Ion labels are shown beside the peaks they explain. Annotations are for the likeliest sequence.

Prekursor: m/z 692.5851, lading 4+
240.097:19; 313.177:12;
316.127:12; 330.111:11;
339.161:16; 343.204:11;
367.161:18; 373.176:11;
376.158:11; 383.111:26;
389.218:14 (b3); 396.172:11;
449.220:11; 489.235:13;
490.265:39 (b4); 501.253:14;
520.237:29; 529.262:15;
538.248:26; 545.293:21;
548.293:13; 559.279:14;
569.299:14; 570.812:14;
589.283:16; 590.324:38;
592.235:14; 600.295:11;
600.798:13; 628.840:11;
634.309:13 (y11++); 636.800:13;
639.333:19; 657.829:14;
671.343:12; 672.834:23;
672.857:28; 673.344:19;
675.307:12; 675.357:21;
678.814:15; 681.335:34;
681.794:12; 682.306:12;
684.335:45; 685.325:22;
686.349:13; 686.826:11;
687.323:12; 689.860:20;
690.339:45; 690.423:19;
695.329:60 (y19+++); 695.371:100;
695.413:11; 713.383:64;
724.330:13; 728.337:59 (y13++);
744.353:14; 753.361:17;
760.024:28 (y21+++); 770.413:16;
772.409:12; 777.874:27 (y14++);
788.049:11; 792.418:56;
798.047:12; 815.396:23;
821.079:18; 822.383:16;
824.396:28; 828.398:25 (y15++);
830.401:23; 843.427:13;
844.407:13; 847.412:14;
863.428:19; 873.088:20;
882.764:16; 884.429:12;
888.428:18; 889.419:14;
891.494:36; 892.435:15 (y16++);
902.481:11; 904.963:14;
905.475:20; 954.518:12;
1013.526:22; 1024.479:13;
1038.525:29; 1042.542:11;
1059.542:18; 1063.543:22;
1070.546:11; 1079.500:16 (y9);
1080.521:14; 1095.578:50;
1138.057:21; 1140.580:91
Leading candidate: FQLTPPGDQQTVSTSTGEITHHEEK
Conf.: 0.75
Not ruled out: another sequence or form, 0.25

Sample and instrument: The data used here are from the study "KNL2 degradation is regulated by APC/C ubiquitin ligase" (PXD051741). Taxonomy: Arabidopsis thaliana. Experimental condition: extract: IgG bead affinity purification, in-gel tryptic digest. Enzyme used for proteolysis: trypsin. Which instrument? maXis.